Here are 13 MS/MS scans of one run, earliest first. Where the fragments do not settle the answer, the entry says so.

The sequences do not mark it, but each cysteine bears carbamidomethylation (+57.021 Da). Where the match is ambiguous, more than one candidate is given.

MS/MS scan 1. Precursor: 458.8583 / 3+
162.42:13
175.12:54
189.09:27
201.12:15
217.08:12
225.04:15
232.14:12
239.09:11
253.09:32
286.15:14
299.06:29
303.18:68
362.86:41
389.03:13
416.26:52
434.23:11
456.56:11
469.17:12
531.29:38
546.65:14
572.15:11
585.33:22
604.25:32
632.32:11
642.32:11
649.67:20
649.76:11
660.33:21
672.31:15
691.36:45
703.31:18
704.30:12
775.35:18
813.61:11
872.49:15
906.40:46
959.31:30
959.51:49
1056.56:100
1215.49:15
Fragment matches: y1 175.12, y2 303.18, y3 416.26, y4 531.29, y5 660.33, y6 775.35, y7 906.40, b2 217.08, b4 469.17, b8 959.31, y2-NH3 286.15, y5-H2O 642.32, a2 189.09
Call: DTDHMDEDLQR
Conf.: 99%

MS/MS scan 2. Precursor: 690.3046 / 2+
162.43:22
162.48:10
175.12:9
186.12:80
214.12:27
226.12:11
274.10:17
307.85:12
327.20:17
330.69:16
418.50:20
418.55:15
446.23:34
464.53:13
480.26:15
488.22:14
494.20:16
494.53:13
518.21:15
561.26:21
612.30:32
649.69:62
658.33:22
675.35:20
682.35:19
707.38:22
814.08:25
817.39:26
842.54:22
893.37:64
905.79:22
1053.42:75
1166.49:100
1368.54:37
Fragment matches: y5 446.23, y6 561.26, y9 893.37, y10 1053.42, y11 1166.49, b2 214.12, b3 327.20, y10-H2O^2+ 518.21, a2 186.12
Call: NVLCATCN[+0.9840]GQGGK
Conf.: 85%

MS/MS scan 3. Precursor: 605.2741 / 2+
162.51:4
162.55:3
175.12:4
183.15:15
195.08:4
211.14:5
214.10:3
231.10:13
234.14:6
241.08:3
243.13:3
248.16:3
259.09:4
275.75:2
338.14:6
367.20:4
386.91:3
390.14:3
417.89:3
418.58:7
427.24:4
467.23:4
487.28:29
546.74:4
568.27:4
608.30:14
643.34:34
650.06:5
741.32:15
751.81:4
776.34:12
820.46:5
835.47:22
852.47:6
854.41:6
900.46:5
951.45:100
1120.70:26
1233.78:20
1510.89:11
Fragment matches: y2 234.14, y5 487.28, y7 741.32, y8 854.41, y9 951.45, b2 259.09, y7-H3PO4 643.34, y9-H3PO4^2+ 427.24, y9-H2O^2+ 467.23, b2-H2O 241.08, b3-H2O 338.14, a2 231.10, int(PL-CO) 183.15, int(PL) 211.14
Call: EEPLSS[+79.9663]PGVSK
Conf.: 70%
Close rivals: EEPLS[+79.9663]SPGVSK 25%
The doubt is over which residue is modified.

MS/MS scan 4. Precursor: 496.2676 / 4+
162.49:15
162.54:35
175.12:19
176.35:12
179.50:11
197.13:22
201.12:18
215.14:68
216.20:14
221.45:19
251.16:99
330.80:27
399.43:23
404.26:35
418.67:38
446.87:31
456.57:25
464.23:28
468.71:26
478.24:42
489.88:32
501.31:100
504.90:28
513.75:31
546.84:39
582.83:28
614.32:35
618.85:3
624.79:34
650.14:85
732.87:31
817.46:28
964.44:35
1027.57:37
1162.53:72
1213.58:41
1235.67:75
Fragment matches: y1 175.12, y3 404.26, y4 501.31, y4^2+ 251.16, y9 1027.57, y10^2+ 582.83, y11 1235.67, y13^2+ 732.87, b9^2+ 513.75
Call: FKEINN[+0.9840]AHAILNDPTKR
Conf.: 50%
Close rivals: FKEIN[+0.9840]NAHAILNDPTKR 45%
The doubt is over which residue is modified.

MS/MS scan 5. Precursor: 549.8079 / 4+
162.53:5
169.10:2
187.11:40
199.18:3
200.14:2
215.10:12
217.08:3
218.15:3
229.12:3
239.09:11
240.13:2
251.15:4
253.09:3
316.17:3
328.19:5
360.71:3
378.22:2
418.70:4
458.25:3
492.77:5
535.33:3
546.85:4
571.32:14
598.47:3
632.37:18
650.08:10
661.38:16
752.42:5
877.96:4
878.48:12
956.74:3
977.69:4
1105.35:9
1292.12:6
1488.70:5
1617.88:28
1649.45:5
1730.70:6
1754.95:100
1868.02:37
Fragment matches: y2 218.15, y5 535.33, y6 632.37, y15 1617.88, y16 1754.95, y16^2+ 877.96, y17 1868.02, b2 215.10, b3 328.19, y2-H2O 200.14, a2 187.11, int(EV) 229.12, int(IH) 251.15, int(HD) 253.09, int(PFA) 316.17
Call: DVIIHDSGKIEVEKPFAVAK picked at isotope +1
Conf.: 90%

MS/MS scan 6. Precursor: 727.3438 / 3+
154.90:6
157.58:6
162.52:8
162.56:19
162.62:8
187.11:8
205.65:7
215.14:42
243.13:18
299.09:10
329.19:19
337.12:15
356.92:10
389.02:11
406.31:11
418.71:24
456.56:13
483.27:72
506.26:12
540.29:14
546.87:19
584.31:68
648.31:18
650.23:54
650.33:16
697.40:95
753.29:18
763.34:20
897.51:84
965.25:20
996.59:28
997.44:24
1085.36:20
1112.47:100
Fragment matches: y3 329.19, y5 483.27, y6 584.31, y7 697.40, y9 897.51, y10 996.59, b6 753.29, b9 1085.36, b5-H3PO4 540.29, int(IT) 215.14
Call: RNS[+79.9663]TVDCN[+0.9840]GVVSLITPGPGR
Conf.: 90%

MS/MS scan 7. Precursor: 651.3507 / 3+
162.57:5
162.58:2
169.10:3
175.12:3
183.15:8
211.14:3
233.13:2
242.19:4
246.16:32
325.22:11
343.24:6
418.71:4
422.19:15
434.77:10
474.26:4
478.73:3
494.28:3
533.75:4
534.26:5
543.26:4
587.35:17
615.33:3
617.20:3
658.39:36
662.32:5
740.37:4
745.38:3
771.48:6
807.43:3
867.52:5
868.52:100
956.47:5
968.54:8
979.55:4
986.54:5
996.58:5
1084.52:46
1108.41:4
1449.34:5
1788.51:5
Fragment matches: y1 175.12, y2 246.16, y4 474.26, y5 587.35, y6 658.39, y8 868.52, y8^2+ 434.77, y9 996.58, b2 242.19, b7^2+ 422.19, b8 956.47, b8^2+ 478.73, b9 1084.52, y9-NH3 979.55, b3-H3PO4 325.22, b9-H3PO4 986.54, b9-H2O^2+ 533.75, int(PL-CO) 183.15, int(PL) 211.14, int(PGHEL) 534.26, int(PGHELQ) 662.32
Call: KLT[+79.9663]PGHELQPLALIDAR
Conf.: 99%

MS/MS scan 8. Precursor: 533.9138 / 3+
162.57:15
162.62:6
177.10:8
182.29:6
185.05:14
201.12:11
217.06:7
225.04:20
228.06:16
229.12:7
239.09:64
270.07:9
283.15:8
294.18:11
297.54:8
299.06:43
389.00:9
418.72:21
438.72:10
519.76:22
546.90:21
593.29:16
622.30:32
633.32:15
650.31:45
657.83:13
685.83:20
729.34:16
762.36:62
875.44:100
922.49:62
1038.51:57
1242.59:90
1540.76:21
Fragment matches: y2 294.18, y5 633.32, y6 762.36, y7 875.44, y8 1038.51, y8^2+ 519.76, y9^2+ 593.29, y10 1242.59, y12^2+ 685.83, b3-NH3 270.07
Call: NN[+0.9840]GAGFYLEHMAFK
Conf.: 80%
Close rivals: N[+0.9840]NGAGFYLEHMAFK 5%

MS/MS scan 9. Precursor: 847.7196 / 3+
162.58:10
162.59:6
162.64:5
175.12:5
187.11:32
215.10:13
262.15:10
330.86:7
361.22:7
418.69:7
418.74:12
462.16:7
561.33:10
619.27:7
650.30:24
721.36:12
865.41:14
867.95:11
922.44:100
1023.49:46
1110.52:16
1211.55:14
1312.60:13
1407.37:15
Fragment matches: y1 175.12, y2 262.15, y3 361.22, y5 561.33, y6 721.36, y8 865.41, y9 922.44, y10 1023.49, y11 1110.52, y12 1211.55, y13 1312.60, b2 215.10, a2 187.11
Call: DVESDLASYTM[+15.9949]TTSTGGSCTVVSR picked at isotope +1
Conf.: 90%

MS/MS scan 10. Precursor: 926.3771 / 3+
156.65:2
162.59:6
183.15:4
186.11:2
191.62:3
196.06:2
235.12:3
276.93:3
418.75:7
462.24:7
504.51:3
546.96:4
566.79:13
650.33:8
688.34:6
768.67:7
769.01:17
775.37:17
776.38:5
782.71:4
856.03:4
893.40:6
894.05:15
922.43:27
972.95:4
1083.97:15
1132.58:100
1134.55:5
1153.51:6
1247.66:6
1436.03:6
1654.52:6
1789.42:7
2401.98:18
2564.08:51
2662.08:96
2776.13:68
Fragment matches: y3 462.24, y5 688.34, y6 775.37, y7 922.43, y9 1132.58, y9^2+ 566.79, y18 2401.98, y20 2662.08, y17-H3PO4^2+ 1083.97, y20-H3PO4 2564.08, int(HP) 235.12
Call: DPYHS[+79.9663]DEEYYEHPLFSPEWTR
Conf.: 85%

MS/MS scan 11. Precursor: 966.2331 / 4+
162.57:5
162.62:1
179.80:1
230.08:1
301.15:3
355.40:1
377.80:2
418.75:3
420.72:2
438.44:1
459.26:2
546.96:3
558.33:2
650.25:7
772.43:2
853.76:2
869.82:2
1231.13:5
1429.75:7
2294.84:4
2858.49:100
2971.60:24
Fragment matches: y26 2858.49, y26^2+ 1429.75, y27 2971.60, b2 230.08, int(TAQ) 301.15
Call: DNDGGMTAQLPSTITSFHQTGLRPGEEYTVNLVALK picked at isotope +1
Conf.: 60%

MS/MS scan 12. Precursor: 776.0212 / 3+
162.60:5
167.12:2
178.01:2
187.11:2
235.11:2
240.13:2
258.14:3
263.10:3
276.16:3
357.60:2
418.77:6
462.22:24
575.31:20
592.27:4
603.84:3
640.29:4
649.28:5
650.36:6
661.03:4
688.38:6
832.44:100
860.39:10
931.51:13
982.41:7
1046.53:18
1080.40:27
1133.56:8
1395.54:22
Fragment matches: y2 276.16, y4 462.22, y5 575.31, y6 688.38, y8 832.44, y9 931.51, y10 1046.53, y11 1133.56, b2 263.10, b9 1080.40, b12 1395.54, y2-H2O 258.14, b9-H3PO4 982.41, b12-H3PO4^2+ 649.28, a2 235.11
Call: FDS[+79.9663]VEHLGN[+0.9840]LSDVGSIIGEEK
Conf.: 90%

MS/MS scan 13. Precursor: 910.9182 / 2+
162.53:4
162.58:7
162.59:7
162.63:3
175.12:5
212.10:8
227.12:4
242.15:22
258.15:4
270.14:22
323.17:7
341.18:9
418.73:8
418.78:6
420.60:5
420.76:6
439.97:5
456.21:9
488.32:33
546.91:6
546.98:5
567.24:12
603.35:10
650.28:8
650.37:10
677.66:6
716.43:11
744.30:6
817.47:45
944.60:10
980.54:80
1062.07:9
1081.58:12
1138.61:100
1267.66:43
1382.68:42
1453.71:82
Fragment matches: y1 175.12, y4 488.32, y5 603.35, y6 716.43, y7 817.47, y8 980.54, y9 1081.58, y10 1138.61, y11 1267.66, y12 1382.68, y13 1453.71, b3-H3PO4 270.14, b4-H3PO4 341.18, b5-H3PO4 456.21
Call: S[+79.9663]SIADEGTYTLDSIIR
Conf.: 55%
Close rivals: SS[+79.9663]IADEGTYTLDSIIR 45%
The doubt is over which residue is modified.

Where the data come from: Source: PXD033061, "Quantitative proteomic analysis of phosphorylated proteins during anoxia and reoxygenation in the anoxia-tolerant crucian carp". Taxonomy: Carassius carassius. Brain tissue lysed, acetone-precipitated, reduced, alkylated and trypsin-digested; phosphopeptides enriched on TiO2; nano-LC C18 50 cm, 180 min gradient; Q Exactive data-dependent top-10 HCD, label-free quantitation. Recorded for this sample: material: brain; extract: phosphopeptides (TiO2 enrichment). Protease for the digest: trypsin. The measurements were made on Q Exactive.